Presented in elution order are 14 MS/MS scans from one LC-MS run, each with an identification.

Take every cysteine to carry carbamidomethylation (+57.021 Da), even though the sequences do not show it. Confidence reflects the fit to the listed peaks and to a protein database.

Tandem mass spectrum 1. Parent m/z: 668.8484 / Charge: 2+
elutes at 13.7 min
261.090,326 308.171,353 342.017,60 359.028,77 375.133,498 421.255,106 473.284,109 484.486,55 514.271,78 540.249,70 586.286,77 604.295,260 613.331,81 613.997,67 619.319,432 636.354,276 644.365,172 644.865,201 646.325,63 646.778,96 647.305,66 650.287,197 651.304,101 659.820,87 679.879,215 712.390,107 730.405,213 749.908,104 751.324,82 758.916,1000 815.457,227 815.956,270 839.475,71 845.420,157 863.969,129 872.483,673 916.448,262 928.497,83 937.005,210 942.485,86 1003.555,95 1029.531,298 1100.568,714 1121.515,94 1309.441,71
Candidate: VHALAEQDGGLAR
Confidence in the match: very likely
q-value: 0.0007
Protein: Serine/threonine protein kinase (MXAN_4434, Q1D418)
Position in protein: 72-84
Order not shown by the fragments: A5-D8, G9-R13
Matched peaks: 473.284 is y5, 916.448 is y9, 1029.531 is y10, 1100.568 is y11, 619.319 is y12^2, 308.171 is b3, 421.255 is b4

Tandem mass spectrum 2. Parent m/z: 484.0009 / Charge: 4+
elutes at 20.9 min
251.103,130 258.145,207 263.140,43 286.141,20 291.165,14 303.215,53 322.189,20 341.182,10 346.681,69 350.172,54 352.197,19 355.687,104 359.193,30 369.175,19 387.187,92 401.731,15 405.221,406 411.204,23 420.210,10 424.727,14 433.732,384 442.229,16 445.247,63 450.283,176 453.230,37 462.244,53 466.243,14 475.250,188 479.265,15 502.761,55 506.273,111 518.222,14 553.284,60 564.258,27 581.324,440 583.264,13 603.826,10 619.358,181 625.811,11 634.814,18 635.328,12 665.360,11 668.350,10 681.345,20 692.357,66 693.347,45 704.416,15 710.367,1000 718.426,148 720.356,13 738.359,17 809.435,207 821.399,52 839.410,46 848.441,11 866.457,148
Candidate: FKELFYTDSVSTPSRR
Confidence in the match: very likely
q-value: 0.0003
Protein: prolyl oligopeptidase (pep, Q1DAS8)
Position in protein: 63-78
Order not shown by the fragments: F1-F5, S11-R16
Matched peaks: 352.197 is y6^2, 401.731 is y7^2, 445.247 is y8^2, 502.761 is y9^2, 553.284 is y10^2, 634.814 is y11^2, 625.811 is y11-18^2

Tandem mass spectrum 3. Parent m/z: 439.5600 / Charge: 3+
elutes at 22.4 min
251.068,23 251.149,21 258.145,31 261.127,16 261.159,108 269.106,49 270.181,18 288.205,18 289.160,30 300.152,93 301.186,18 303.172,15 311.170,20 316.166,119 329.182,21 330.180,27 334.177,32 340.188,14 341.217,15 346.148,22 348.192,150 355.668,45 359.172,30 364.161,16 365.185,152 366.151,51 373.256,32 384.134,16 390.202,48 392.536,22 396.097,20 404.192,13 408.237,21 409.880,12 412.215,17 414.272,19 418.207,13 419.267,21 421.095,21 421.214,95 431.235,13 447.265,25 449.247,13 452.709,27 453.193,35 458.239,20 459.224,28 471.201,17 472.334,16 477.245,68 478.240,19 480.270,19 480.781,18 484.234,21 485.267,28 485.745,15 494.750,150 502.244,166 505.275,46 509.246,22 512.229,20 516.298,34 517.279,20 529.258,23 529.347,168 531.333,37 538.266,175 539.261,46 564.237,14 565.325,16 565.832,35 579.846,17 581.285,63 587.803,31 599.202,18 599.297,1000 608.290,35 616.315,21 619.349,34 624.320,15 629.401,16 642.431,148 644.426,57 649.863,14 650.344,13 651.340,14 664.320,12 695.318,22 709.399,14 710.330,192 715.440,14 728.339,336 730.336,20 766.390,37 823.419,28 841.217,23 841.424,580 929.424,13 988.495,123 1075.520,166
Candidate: AAVSFLEPHMSK
Confidence in the match: near certain
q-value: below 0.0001
Protein: Methionine synthase (metH, Q1DAW7)
Position in protein: 690-701
Order not shown by the fragments: M10-K12
Matched peaks: 365.185 is y3, 502.244 is y4, 599.297 is y5, 300.152 is y5^2, 728.339 is y6, 841.424 is y7, 421.214 is y7^2, 988.495 is y8, 494.750 is y8^2, 1075.520 is y9, 538.266 is y9^2, 587.803 is y10^2, 329.182 is b4, 484.234 is y4-18, 581.285 is y5-18, 710.330 is y6-18, 355.668 is y6-18^2, 823.419 is y7-18, 485.745 is y8-18^2, 529.258 is y9-18^2, 311.170 is b4-18, 458.239 is b5-18, 301.186 is a4, 258.145 is int. AVS, 261.159 is int. FL, 269.106 is int. HM, 316.166 is int. VSF-18, 334.177 is int. VSF, 340.188 is int. LEP, 364.161 is int. EPH, 390.202 is int. FLE, 453.193 is int. PHMS, 477.245 is int. LEPH
Probably mixed in: AYLGVVVR (2+, m/z 438.77): 348.192 is b3, 373.256 is y3, 529.347 is y5, 642.431 is y6

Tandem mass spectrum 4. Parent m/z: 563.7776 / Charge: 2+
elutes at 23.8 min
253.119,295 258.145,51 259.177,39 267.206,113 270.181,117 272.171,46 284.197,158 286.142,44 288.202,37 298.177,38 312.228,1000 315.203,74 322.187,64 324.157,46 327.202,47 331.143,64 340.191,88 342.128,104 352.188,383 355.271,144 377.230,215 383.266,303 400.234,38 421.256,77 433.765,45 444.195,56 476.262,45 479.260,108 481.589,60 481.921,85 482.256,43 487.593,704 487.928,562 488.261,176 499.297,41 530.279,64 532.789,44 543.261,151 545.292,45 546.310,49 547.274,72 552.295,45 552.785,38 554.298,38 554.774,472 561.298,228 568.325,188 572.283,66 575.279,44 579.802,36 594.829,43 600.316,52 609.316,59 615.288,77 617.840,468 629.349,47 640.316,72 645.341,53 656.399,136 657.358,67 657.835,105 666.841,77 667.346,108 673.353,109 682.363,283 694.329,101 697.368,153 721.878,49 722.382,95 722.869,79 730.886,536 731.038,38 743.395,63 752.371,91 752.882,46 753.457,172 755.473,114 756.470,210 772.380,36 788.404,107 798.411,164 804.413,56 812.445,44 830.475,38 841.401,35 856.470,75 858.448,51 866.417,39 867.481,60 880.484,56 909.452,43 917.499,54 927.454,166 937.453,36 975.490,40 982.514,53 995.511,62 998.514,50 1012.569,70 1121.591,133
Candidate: QAETEFVFR
Confidence in the match: very likely
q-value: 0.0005
Protein: Uncharacterized protein (MXAN_1366, Q1DCK0)
Position in protein: 154-162
Order not shown by the fragments: Q1-A2, F8-R9
Matched peaks: 322.187 is y2, 421.256 is y3, 568.325 is y4, 697.368 is y5, 798.411 is y6, 927.454 is y7, 909.452 is y7-18, 554.774 is parent-18^2

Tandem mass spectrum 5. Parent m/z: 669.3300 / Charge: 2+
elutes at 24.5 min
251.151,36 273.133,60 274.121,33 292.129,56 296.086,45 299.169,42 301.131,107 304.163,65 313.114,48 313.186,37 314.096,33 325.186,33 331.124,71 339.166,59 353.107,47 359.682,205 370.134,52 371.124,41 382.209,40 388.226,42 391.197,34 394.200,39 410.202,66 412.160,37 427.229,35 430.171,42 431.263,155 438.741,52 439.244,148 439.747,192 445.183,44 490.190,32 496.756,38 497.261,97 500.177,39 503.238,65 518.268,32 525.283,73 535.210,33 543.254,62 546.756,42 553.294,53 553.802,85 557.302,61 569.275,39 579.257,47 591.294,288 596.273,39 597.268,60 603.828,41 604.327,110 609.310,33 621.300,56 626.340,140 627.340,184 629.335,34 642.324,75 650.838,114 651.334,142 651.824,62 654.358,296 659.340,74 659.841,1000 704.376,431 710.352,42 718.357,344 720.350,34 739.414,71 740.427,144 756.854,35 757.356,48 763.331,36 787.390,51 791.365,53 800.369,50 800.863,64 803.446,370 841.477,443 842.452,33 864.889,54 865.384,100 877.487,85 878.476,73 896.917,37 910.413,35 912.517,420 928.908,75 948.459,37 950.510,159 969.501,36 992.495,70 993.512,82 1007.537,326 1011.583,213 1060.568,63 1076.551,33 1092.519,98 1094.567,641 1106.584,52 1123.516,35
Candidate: DQSGFVLCGNIK
Confidence in the match: near certain
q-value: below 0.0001
Protein: Adventurous-gliding motility protein Z (aglZ, Q1D823)
Position in protein: 58-69
Order not shown by the fragments: D1-Q2, G9-K12
Matched peaks: 431.263 is y4, 591.294 is y5, 704.376 is y6, 803.446 is y7, 950.510 is y8, 1007.537 is y9, 1094.567 is y10, 331.124 is b3, 535.210 is b5, 1076.551 is y10-18, 313.114 is b3-18, 314.096 is b3-17, 370.134 is b4-18, 371.124 is b4-17, 274.121 is int. SGF-18, 292.129 is int. SGF, 304.163 is int. GFV, 391.197 is int. SGFV

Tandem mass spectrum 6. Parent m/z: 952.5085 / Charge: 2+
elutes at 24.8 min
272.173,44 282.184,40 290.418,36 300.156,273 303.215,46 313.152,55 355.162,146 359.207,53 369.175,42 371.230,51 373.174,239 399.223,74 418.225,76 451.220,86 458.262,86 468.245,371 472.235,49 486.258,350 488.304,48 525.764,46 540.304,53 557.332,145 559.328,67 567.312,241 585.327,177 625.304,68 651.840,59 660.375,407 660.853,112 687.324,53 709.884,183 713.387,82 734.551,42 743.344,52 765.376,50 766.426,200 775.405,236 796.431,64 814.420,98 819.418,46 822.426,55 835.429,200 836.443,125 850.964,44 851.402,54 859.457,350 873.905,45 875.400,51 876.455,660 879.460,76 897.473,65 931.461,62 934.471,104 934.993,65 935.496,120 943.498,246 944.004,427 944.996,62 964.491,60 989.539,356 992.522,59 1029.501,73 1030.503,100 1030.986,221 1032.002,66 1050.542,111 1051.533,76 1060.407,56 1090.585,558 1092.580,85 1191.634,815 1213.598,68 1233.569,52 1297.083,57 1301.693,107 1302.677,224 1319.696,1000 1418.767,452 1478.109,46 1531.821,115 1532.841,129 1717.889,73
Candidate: SVGELVQTTITDTAGQKR
Confidence in the match: near certain
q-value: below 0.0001
Protein: Signal recognition particle protein (ffh, Q1D2W0)
Position in protein: 59-76
Order not shown by the fragments: S1-V2, G3-E4, A14-Q16, K17-R18
Matched peaks: 303.215 is y2, 559.328 is y5, 660.375 is y6, 775.405 is y7, 876.455 is y8, 989.539 is y9, 1090.585 is y10, 1191.634 is y11, 1319.696 is y12, 1418.767 is y13, 709.884 is y13^2, 1531.821 is y14, 766.426 is y14^2, 1717.889 is y16, 859.457 is y16^2, 373.174 is b4, 486.258 is b5, 585.327 is b6, 713.387 is b7, 814.420 is b8, 1301.693 is y12-18, 1302.677 is y12-17, 651.840 is y12-17^2, 822.426 is y15-17^2, 355.162 is b4-18, 468.245 is b5-18, 567.312 is b6-18, 796.431 is b8-18, 897.473 is b9-18, 458.262 is a5, 557.332 is a6, 943.498 is parent-18^2, 944.004 is parent-17^2, 300.156 is int. GEL, 399.223 is int. VGEL

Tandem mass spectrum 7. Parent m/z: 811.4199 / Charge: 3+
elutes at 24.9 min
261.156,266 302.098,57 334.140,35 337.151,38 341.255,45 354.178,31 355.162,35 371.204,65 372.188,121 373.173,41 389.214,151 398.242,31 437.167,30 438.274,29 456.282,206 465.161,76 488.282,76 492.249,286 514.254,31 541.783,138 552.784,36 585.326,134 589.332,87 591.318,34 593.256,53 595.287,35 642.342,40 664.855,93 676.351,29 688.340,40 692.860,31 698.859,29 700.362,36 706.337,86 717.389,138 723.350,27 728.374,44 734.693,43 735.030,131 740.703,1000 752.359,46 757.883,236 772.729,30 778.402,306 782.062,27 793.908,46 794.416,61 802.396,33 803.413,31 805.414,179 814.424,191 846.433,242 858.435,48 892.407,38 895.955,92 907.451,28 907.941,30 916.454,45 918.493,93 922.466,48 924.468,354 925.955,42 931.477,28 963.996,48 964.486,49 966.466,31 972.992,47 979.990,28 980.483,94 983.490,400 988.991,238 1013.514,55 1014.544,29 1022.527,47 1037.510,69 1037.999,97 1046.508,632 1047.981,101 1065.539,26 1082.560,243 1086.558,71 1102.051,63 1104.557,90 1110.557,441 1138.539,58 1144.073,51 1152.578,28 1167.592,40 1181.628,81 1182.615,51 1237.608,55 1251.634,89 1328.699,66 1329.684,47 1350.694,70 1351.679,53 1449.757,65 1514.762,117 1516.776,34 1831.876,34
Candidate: VLKDEGYIGEFVVHEQTVQNK
Confidence in the match: near certain
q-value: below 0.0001
Protein: Small ribosomal subunit protein uS8 (rpsH, Q1D761)
Position in protein: 39-59
Order not shown by the fragments: G9-E10, N20-K21
Matched peaks: 261.156 is y2, 389.214 is y3, 488.282 is y4, 589.332 is y5, 717.389 is y6, 846.433 is y7, 983.490 is y8, 492.249 is y8^2, 1082.560 is y9, 541.783 is y9^2, 1181.628 is y10, 591.318 is y10^2, 1328.699 is y11, 664.855 is y11^2, 1514.762 is y13, 757.883 is y13^2, 814.424 is y14^2, 895.955 is y15^2, 924.468 is y16^2, 988.991 is y17^2, 1046.508 is y18^2, 1110.557 is y19^2, 740.703 is y19^3, 778.402 is y20^3, 341.255 is b3, 456.282 is b4, 585.326 is b5, 642.342 is b6, 805.414 is b7, 918.493 is b8, 1104.557 is b10, 552.784 is b10^2, 1251.634 is b11, 1350.694 is b12, 1449.757 is b13, 793.908 is b14^2, 858.435 is b15^2, 922.466 is b16^2, 972.992 is b17^2, 1022.527 is b18^2, 1086.558 is b19^2, 371.204 is y3-18, 372.188 is y3-17, 700.362 is y6-17, 966.466 is y8-17, 1065.539 is y9-17, 979.990 is y17-18^2, 980.483 is y17-17^2, 1037.999 is y18-17^2, 438.274 is b4-18, 1013.514 is b18-18^2, 302.098 is int. DEG, 334.140 is int. GEF, 355.162 is int. KDE-18, 373.173 is int. KDE, 465.161 is int. DEGY, 794.416 is b14^2 iso1

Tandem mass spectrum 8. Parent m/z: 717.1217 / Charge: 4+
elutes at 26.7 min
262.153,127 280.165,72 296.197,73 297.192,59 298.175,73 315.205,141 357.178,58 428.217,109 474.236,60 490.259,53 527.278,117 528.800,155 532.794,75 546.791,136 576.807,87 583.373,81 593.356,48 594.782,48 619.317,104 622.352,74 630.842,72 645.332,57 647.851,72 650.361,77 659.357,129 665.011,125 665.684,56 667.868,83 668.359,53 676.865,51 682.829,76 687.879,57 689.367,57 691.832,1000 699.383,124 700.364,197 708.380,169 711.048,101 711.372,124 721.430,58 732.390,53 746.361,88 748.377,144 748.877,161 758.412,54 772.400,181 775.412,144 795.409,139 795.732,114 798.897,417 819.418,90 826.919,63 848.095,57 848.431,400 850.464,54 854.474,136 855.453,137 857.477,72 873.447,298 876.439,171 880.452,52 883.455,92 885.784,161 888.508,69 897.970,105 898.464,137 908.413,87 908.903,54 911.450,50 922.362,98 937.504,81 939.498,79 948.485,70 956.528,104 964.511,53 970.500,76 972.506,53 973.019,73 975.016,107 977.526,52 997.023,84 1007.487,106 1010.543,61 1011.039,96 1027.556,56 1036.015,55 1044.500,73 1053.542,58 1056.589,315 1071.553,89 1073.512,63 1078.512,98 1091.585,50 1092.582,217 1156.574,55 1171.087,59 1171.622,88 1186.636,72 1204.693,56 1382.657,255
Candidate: VDGKPAGFTPTVVTLPEGEHTLEVESR
Confidence in the match: near certain
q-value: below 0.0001
Protein: TonB-dependent receptor (MXAN_0518, Q1DEY6)
Position in protein: 288-314
Order not shown by the fragments: V1-F8, P16-E17, G18-E19, H20-T21, L22-E23, V24-E25, S26-R27
Matched peaks: 262.153 is y2, 490.259 is y4, 732.390 is y6, 1156.574 is y10, 1382.657 is y12, 691.832 is y12^2, 748.377 is y13^2, 798.897 is y14^2, 848.431 is y15^2, 897.970 is y16^2, 997.023 is y18^2, 665.011 is y18^3, 772.400 is b8, 873.447 is b9, 970.500 is b10, 1071.553 is b11, 855.453 is b17^2, 948.485 is b19^2, 682.829 is y12-18^2, 428.217 is b9-18^2, 1053.542 is b11-18, 527.278 is b11-18^2, 576.807 is b12-18^2, 676.865 is b14-18^2, 939.498 is b19-18^2, 280.165 is int. PTV-18, 297.192 is int. KPA, 298.175 is int. PTV, 474.236 is int. PAGFT, 748.877 is y13^2 iso1, 898.464 is y16^2 iso1

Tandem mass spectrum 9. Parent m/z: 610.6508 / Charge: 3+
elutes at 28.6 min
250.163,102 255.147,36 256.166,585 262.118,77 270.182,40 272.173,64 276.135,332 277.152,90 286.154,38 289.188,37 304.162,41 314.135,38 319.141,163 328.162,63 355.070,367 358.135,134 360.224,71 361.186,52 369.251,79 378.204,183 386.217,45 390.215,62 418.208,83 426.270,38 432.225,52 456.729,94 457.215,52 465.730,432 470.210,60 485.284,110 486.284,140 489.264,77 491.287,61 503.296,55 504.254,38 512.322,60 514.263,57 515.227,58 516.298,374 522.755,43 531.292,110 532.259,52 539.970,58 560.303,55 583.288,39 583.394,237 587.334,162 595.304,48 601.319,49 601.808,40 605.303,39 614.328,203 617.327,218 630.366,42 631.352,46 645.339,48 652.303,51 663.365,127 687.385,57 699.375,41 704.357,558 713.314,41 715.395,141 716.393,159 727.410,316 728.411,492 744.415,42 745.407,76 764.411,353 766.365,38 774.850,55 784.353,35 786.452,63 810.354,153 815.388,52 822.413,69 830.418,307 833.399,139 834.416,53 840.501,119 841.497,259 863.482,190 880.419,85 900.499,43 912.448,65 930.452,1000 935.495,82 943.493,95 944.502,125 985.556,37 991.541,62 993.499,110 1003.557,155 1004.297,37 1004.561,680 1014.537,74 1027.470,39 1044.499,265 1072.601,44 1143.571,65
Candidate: GVVLGFNVNPESGAEAAAK
Confidence in the match: near certain
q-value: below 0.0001
Protein: Translation initiation factor IF-2 (infB, Q1DAM6)
Position in protein: 923-941
Order not shown by the fragments: G1-V3, F6-N7, A17-K19
Matched peaks: 289.188 is y3, 360.224 is y4, 489.264 is y5, 560.303 is y6, 617.327 is y7, 704.357 is y8, 833.399 is y9, 930.452 is y10, 465.730 is y10^2, 1044.499 is y11, 522.755 is y11^2, 1143.571 is y12, 256.166 is b3, 369.251 is b4, 426.270 is b5, 687.385 is b7, 786.452 is b8, 900.499 is b9, 815.388 is y9-18, 912.448 is y10-18, 456.729 is y10-18^2, 457.215 is y10-17^2, 1027.470 is y11-17, 270.182 is int. VLG, 314.135 is int. PES, 319.141 is int. GFN, 328.162 is int. NVN, 361.186 is int. FNV, 418.208 is int. GFNV, 432.225 is int. LGFN
Probably mixed in: TIYILEVNPR (2+, m/z 609.35): 272.173 is y2, 378.204 is b3, 386.217 is y3, 485.284 is y4, 491.287 is b4, 614.328 is y5, 727.410 is y6, 840.501 is y7, 1003.557 is y8

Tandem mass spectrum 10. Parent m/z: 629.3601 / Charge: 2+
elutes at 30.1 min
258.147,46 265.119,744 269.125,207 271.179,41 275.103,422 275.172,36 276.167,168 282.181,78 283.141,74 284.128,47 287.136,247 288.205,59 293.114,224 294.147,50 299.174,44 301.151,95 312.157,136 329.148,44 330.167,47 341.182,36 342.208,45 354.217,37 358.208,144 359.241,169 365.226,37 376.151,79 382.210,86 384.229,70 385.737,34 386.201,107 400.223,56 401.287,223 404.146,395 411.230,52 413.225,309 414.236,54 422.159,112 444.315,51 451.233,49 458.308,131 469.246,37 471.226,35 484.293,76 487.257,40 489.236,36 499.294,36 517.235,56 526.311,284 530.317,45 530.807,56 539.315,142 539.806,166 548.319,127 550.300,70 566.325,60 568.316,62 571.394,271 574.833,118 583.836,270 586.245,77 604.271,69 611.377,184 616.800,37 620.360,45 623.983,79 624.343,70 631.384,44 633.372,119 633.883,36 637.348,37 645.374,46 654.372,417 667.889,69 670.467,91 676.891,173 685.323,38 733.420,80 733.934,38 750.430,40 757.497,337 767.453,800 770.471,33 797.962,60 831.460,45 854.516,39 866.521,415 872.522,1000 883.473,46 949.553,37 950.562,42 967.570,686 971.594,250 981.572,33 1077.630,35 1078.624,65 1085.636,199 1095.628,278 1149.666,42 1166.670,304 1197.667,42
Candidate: ATNVDSVLVALR
Confidence in the match: near certain
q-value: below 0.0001
Protein: UDP-N-acetylmuramoylalanine--D-glutamate ligase (murD, Q1D0S8)
Position in protein: 339-350
Order not shown by the fragments: A1-T2, L11-R12
Matched peaks: 288.205 is y2, 359.241 is y3, 458.308 is y4, 571.394 is y5, 670.467 is y6, 757.497 is y7, 872.522 is y8, 971.594 is y9, 1085.636 is y10, 287.136 is b3, 386.201 is b4, 271.179 is y2-17, 854.516 is y8-18, 269.125 is b3-18, 358.208 is a4, 620.360 is parent-18^2, 329.148 is int. NVD
Probably mixed in: EYELSVAQTVLQIHTR (3+, m/z 629.67): 276.167 is y2, 293.114 is b2, 413.225 is y3, 422.159 is b3, 526.311 is y4, 654.372 is y5, 767.453 is y6, 866.521 is y7, 967.570 is y8, 1095.628 is y9, 1166.670 is y10

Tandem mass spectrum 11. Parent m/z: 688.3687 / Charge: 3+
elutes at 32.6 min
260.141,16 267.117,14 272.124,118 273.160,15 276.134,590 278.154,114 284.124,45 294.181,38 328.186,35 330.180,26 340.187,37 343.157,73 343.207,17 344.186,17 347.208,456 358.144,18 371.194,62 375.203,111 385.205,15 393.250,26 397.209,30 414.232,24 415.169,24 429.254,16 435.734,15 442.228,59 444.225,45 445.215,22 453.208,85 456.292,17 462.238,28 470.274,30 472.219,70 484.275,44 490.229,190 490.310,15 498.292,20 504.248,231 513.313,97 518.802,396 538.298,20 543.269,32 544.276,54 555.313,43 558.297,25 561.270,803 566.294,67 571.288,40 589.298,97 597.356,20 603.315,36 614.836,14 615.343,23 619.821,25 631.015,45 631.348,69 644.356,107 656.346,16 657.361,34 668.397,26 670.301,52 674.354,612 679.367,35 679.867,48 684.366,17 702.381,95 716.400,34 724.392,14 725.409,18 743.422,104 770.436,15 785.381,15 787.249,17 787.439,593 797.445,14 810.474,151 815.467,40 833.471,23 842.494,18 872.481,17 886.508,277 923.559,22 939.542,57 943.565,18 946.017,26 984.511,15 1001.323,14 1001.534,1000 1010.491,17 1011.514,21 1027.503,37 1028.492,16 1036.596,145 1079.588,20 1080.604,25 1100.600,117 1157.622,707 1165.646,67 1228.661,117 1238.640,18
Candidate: TELETNPIEPPVVMGAPLR
Confidence in the match: near certain
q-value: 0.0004
Protein: Glycosyl transferase, group 1 (MXAN_2992, Q1D822)
Position in protein: 434-452
Order not shown by the fragments: T1-L3, E4-I8, A16-R19
Matched peaks: 456.292 is y4, 513.313 is y5, 644.356 is y6, 743.422 is y7, 842.494 is y8, 939.542 is y9, 470.274 is y9^2, 1036.596 is y10, 518.802 is y10^2, 1165.646 is y11, 344.186 is b3, 1027.503 is b9, 631.348 is y12-17^2, 670.301 is b6-18

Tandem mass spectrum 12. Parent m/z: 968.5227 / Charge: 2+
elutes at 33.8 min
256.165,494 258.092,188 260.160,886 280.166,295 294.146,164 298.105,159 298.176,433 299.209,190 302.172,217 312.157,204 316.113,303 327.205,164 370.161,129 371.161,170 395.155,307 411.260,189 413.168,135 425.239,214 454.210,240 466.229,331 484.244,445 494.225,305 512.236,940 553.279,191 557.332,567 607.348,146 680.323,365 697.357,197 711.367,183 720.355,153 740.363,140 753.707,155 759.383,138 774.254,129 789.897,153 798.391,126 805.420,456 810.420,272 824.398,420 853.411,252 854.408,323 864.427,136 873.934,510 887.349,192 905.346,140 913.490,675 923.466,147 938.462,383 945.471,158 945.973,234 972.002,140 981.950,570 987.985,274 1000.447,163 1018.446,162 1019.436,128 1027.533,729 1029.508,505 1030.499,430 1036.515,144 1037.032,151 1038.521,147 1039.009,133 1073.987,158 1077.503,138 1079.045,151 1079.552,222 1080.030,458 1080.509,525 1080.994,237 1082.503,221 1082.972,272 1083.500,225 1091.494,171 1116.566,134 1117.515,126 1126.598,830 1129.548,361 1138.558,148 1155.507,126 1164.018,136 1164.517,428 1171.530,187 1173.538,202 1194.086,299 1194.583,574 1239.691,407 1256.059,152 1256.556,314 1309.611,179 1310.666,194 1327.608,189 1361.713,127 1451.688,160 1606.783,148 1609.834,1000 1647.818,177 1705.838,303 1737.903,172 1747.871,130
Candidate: VVGAPDSAIVNPQDLVWR
Confidence in the match: very likely
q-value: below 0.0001
Protein: Non-ribosomal peptide synthase MxcG (MXAN_3643, Q1D693)
Position in protein: 1274-1291
Order not shown by the fragments: P5-A8, P12-R18
Matched peaks: 913.490 is y7, 1027.533 is y8, 1126.598 is y9, 1239.691 is y10, 1609.834 is y14, 805.420 is y14^2, 1737.903 is y16, 256.165 is b3, 327.205 is b4, 697.357 is b8, 810.420 is b9, 299.209 is a4

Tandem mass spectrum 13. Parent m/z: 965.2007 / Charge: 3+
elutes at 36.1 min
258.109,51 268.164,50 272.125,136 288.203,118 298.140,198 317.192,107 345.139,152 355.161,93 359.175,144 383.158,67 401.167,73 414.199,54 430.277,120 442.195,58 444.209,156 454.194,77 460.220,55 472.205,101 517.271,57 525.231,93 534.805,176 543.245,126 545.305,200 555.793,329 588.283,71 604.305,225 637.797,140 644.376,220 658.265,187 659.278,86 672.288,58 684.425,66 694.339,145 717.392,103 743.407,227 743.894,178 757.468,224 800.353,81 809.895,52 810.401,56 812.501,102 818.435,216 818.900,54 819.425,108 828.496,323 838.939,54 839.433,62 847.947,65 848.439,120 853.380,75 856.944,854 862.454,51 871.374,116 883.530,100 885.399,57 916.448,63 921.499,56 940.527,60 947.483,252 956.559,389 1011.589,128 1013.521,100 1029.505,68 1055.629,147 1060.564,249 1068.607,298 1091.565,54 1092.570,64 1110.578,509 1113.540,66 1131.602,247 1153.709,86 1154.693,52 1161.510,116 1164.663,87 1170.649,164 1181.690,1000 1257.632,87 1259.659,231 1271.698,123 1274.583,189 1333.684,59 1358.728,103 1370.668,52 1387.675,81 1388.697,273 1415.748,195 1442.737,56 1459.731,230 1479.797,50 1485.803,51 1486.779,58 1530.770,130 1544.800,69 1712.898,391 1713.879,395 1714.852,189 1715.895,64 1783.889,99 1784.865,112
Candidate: KLITDLQAQGIPAEGSTDVQALVDLAAR
Confidence in the match: very likely
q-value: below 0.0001
Protein: UDP-N-acetylmuramate:L-alanyl-gamma-D-glutamyl-meso-diaminopimelate ligase (mpl, Q1DB17)
Position in protein: 412-439
Order not shown by the fragments: K1-L6, P12-A13, A26-R28
Matched peaks: 317.192 is y3, 430.277 is y4, 545.305 is y5, 644.376 is y6, 757.468 is y7, 828.496 is y8, 956.559 is y9, 1055.629 is y10, 1170.649 is y11, 1271.698 is y12, 1358.728 is y13, 1415.748 is y14, 1544.800 is y15, 1712.898 is y17, 856.944 is y17^2, 684.425 is b6, 812.501 is b7, 883.530 is b8, 1011.589 is b9, 1068.607 is b10, 534.805 is b10^2, 1181.690 is b11, 862.454 is b17^2, 847.947 is y17-18^2, 848.439 is y17-17^2, 1164.663 is b11-17, 1060.564 is b21-17^2, 258.109 is int. AEG, 268.164 is int. GIP, 298.140 is int. PAE, 345.139 is int. AEGS, 355.161 is int. PAEG, 414.199 is int. DVQA, 442.195 is int. PAEGS, 444.209 is int. TDVQ
Probably mixed in: EAAEAAEQALETLSNDIR (2+, m/z 965.97): 272.125 is b3, 288.203 is y2, 401.167 is b4, 472.205 is b5, 517.271 is y4, 543.245 is b6, 604.305 is y5, 672.288 is b7, 717.392 is y6, 818.435 is y7, 947.483 is y8, 1131.602 is y10, 1259.659 is y11, 1388.697 is y12, 1530.770 is y14

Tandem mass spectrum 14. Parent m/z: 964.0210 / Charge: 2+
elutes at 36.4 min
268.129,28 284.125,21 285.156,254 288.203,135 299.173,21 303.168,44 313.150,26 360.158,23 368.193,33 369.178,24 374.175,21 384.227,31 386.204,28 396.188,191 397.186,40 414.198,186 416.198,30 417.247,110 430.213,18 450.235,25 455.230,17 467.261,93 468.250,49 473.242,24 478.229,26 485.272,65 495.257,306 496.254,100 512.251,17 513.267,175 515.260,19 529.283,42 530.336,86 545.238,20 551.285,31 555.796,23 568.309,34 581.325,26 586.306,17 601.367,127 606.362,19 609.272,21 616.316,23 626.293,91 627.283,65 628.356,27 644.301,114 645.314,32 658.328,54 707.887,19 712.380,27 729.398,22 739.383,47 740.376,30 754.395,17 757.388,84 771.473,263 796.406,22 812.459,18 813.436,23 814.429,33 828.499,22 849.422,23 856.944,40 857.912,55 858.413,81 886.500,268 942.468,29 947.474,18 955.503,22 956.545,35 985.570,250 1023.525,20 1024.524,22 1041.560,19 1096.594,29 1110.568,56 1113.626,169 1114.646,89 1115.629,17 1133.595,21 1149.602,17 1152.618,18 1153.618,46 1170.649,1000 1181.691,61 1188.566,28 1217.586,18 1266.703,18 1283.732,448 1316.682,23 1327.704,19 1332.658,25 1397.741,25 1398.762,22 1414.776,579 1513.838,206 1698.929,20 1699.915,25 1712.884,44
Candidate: EVGQVMLGQVDGLALEIR
Confidence in the match: near certain
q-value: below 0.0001
Protein: Uncharacterized protein (MXAN_0816, Q1DE44)
Position in protein: 366-383
Order not shown by the fragments: E1-V2, G3-Q4, G12-L13, I17-R18
Matched peaks: 288.203 is y2, 417.247 is y3, 530.336 is y4, 601.367 is y5, 771.473 is y7, 886.500 is y8, 985.570 is y9, 1113.626 is y10, 1170.649 is y11, 1283.732 is y12, 1414.776 is y13, 707.887 is y13^2, 1513.838 is y14, 1698.929 is y16, 414.198 is b4, 513.267 is b5, 644.301 is b6, 757.388 is b7, 942.468 is b9, 1096.594 is y10-17, 1153.618 is y11-17, 1266.703 is y12-17, 1397.741 is y13-17, 812.459 is y15-18^2, 268.129 is b3-18, 396.188 is b4-18, 495.257 is b5-18, 626.293 is b6-18, 627.283 is b6-17, 739.383 is b7-18, 796.406 is b8-18, 1023.525 is b10-18, 1024.524 is b10-17, 386.204 is a4, 485.272 is a5, 616.316 is a6, 729.398 is a7, 955.503 is parent-17^2, 285.156 is int. VGQ, 299.173 is int. LGQ, 384.227 is int. VGQV, 416.198 is int. GQVM, 430.213 is int. MLGQ

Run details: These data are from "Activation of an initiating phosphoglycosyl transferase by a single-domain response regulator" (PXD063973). The sample was taken from Myxococcus xanthus DK 1622. Recorded for this sample: strain: DK1622 background; material: cells. enzyme=trypsin. The instrument in this experiment was Orbitrap Exploris 480; ions were fragmented by HCD.